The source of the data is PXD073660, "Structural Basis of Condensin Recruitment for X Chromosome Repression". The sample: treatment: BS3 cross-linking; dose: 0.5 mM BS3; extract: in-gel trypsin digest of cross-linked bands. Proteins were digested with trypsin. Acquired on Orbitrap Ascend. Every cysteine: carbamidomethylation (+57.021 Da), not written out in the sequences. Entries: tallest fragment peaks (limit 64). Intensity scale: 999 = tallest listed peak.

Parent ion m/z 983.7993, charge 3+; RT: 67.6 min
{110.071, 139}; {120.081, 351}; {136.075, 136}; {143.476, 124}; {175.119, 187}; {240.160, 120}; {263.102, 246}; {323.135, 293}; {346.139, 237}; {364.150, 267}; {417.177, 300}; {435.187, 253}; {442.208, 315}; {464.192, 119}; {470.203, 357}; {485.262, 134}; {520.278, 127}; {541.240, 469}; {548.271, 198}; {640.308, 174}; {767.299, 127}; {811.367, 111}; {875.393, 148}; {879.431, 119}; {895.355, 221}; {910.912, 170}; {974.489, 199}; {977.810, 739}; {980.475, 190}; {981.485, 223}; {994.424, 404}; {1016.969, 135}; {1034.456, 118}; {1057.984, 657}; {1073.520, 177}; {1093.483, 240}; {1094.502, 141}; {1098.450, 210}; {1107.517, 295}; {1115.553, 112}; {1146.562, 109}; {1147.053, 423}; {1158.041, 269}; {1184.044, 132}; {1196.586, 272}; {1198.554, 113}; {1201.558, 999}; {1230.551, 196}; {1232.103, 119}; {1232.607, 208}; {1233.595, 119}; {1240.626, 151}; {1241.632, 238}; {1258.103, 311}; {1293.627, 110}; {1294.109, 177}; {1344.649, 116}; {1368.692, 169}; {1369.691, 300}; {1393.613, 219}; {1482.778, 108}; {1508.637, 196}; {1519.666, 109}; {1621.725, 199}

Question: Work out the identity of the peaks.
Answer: 1201.558 (y20²⁺), 1057.984 (y17²⁺), 994.424 (y8), 120.081 (imm. F), 1258.103 (y21²⁺), 417.177 (b4-H2O), 1107.517 (y18²⁺), 1158.041 (y19²⁺), 364.150 (b3), 435.187 (b4), 263.102 (b2), 346.139 (b3-H2O), 895.355 (y7), 1393.613 (y11), 1621.725 (y13), 548.271 (b5), 1230.551 (y10), 1508.637 (y12), 175.119 (y1), 910.912 (y15²⁺), 875.393 (y14²⁺), 110.071 (imm. H), 136.075 (imm. Y), 767.299 (y6), 520.278 (a5), 464.192 (y3), 811.367 (y13²⁺), 1293.627 (y22²⁺)

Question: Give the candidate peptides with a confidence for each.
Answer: FDTAISTVFFAQLDYHVVQTSDECR
Assignment confidence: 99%

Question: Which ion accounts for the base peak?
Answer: m/z 1201.558 corresponds to y20²⁺, i.e. the last 20 residues (STVFFAQLDYHVVQTSDECR), charge 2+.

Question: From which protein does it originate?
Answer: Chromosome condensation protein dpy-27 (dpy-27, P48996), residues 637 to 661.

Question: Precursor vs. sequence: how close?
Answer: The error is +3.7 ppm relative to the theoretical m/z of 983.7956.

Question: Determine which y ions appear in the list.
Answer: y1, y3, y6, y7, y8, y10, y11, y12, y13, y14, y15, y17, y18, y19, y20, y21 and y22.